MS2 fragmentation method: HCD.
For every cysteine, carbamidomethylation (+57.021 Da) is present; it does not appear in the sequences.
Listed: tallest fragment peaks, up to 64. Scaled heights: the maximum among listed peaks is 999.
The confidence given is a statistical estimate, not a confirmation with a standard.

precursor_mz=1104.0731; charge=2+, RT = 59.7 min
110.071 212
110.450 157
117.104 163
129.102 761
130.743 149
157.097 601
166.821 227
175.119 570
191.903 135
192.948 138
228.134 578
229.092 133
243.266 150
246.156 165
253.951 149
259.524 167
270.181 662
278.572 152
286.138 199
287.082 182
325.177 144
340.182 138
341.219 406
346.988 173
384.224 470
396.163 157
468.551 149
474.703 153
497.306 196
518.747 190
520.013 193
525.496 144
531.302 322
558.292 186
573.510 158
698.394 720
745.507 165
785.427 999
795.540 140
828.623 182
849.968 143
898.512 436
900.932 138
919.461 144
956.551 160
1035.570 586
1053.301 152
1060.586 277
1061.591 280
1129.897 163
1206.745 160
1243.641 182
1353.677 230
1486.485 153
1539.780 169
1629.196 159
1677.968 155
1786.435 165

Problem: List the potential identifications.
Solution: [Carbamyl]-LLNLGDSVTTDHISPAGNIAR
Reliability: near certain

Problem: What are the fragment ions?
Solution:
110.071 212 Imm-H
110.450 157 ?
117.104 163 ?
129.102 761 a1
130.743 149 ?
157.097 601 b1
166.821 227 ?
175.119 570 y1
191.903 135 ?
192.948 138 ?
228.134 578 internal LN
229.092 133 ?
243.266 150 ?
246.156 165 y2
253.951 149 ?
259.524 167 ?
270.181 662 b2
278.572 152 ?
286.138 199 internal LGD
287.082 182 ?
325.177 144 ?
340.182 138 ?
341.219 406 internal LNL
346.988 173 ?
384.224 470 b3
396.163 157 ?
468.551 149 ?
474.703 153 ?
497.306 196 b4
518.747 190 ?
520.013 193 ?
525.496 144 ?
531.302 322 ?
558.292 186 ?
573.510 158 ?
698.394 720 y7
745.507 165 ?
785.427 999 y8
795.540 140 ?
828.623 182 ?
849.968 143 ?
898.512 436 y9
900.932 138 ?
919.461 144 ?
956.551 160 ?
1035.570 586 y10
1053.301 152 ?
1060.586 277 ?
1061.591 280 ?
1129.897 163 ?
1206.745 160 ?
1243.641 182 ?
1353.677 230 ?
1486.485 153 ?
1539.780 169 ?
1629.196 159 ?
1677.968 155 ?
1786.435 165 ?

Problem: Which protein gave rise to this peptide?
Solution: Cytoplasmic aconitate hydratase (ACO1, P21399), residues 668 to 688.